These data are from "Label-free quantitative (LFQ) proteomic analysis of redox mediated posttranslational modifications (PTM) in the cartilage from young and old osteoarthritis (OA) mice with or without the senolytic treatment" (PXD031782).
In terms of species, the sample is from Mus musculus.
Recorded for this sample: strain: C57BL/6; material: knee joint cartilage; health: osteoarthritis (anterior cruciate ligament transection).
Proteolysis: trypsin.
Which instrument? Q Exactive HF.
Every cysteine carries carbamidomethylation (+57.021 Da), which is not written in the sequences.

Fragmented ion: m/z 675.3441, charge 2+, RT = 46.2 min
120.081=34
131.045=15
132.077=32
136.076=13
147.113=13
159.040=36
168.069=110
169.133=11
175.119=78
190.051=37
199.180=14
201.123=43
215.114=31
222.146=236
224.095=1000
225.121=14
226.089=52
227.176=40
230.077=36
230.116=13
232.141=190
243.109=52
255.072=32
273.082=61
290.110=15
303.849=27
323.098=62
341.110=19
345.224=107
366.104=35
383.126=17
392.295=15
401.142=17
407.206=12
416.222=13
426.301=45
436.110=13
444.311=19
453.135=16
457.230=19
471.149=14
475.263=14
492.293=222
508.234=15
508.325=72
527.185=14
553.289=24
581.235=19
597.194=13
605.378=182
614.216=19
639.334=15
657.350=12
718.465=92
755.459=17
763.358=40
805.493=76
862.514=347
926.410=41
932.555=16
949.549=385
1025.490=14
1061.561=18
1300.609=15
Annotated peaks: 175.119 -> y1; 232.141 -> y2; 345.224 -> y3; 492.293 -> y4; 605.378 -> y5; 718.465 -> y6; 805.493 -> y7; 862.514 -> y8; 949.549 -> y9; 159.040 -> b1; 273.082 -> b2; 401.142 -> b3; 215.114 -> y2-NH3; 475.263 -> y4-NH3; 255.072 -> b2-H2O; 471.149 -> b4-NH3; 527.185 -> b5-H2O; 614.216 -> b6-H2O; 131.045 -> a1; 199.180 -> internal-LL-CO; 201.123 -> internal-SL; 227.176 -> internal-LL; 243.109 -> internal-NQ; 120.081 -> imm(F)
Best match: [+43.0058]-DNQSGSLLFIGR
Probability: 85%
Modifications: carbamylation on the N-terminus
Calculated mass: 1348.6735 Da
Precursor error: +0.1 ppm
Intensity explained: 49%
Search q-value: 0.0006
Species: Mus musculus
Order taken from the database: none